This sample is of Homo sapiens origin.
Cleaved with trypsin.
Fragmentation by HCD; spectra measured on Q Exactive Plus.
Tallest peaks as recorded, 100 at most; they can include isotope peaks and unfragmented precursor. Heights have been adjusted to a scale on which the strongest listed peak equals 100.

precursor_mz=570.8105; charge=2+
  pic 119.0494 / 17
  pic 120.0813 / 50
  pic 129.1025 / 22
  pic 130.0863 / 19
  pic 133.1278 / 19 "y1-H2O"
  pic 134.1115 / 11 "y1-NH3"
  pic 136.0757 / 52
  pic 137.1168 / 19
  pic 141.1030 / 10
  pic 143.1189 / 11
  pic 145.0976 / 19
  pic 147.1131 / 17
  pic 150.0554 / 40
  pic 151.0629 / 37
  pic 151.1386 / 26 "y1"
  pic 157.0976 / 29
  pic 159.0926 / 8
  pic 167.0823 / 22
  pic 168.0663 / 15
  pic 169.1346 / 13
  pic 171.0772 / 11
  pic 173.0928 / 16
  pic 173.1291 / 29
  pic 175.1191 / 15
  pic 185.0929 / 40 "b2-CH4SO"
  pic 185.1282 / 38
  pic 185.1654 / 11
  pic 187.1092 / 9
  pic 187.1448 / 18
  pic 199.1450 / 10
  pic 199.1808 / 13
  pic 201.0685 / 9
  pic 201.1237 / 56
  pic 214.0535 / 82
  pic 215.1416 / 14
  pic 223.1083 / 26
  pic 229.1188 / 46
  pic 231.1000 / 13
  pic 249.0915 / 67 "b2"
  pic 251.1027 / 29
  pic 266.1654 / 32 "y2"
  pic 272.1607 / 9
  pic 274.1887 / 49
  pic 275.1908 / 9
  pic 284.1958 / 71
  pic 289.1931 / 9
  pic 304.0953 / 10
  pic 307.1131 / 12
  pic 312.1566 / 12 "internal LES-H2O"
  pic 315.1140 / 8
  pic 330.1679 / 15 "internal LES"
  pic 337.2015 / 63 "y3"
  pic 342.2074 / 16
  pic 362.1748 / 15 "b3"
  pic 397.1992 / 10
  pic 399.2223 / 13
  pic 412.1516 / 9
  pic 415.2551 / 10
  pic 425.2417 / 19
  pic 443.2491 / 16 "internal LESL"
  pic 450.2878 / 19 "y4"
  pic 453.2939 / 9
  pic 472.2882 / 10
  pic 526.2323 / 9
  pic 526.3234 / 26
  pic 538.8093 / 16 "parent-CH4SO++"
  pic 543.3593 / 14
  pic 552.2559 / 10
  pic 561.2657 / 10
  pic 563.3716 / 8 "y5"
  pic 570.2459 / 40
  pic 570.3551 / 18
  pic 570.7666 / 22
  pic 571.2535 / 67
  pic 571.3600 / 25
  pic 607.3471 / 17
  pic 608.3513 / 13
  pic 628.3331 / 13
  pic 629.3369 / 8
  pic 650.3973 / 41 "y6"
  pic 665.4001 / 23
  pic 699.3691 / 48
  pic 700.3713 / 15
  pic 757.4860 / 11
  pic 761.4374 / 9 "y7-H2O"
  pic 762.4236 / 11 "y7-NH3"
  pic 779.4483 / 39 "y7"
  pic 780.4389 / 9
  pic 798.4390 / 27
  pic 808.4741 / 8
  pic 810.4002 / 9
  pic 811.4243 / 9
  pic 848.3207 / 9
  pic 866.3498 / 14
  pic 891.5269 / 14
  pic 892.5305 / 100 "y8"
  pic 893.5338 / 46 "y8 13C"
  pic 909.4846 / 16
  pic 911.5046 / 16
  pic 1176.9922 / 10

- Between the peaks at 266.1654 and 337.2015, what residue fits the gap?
  Here the gap is 71.0361, a match for alanine (A) with its residue mass of 71.0371.

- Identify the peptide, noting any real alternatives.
  TM[Oxidation]LESLIADK[Label:2H(4)]
Match confidence: very strong

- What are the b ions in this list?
  b2 and b3.

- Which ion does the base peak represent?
  The peak at m/z 892.5305 belongs to y8, i.e. the last 8 residues (LESLIADK), charge 1+.